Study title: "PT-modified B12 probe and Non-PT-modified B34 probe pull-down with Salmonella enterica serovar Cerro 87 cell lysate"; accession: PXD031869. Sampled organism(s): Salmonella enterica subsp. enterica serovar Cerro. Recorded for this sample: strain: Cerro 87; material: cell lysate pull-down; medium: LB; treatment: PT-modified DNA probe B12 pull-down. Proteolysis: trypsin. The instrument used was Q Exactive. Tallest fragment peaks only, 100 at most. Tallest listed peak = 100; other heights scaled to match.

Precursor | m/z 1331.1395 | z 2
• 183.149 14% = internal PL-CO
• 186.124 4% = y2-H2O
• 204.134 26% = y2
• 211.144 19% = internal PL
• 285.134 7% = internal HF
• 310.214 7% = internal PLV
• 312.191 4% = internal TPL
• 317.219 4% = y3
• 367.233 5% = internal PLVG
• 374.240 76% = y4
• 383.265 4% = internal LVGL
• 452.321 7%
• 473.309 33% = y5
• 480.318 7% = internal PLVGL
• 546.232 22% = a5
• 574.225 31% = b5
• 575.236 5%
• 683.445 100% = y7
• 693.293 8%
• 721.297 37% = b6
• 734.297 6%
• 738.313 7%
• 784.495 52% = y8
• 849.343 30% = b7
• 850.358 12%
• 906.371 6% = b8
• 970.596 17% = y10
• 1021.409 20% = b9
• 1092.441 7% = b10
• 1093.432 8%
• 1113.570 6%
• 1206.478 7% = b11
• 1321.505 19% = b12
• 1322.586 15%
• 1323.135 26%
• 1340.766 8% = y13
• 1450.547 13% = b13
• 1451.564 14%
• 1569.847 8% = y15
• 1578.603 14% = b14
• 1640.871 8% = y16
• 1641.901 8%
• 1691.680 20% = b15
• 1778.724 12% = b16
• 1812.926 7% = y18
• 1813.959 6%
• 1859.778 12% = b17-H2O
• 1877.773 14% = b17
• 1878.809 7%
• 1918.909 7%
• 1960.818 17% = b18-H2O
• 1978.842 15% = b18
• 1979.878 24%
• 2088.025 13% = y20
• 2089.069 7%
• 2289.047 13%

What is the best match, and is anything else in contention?
DASYHFQGDANDEQLSVTPLVGLGK
Probability correct: 0.99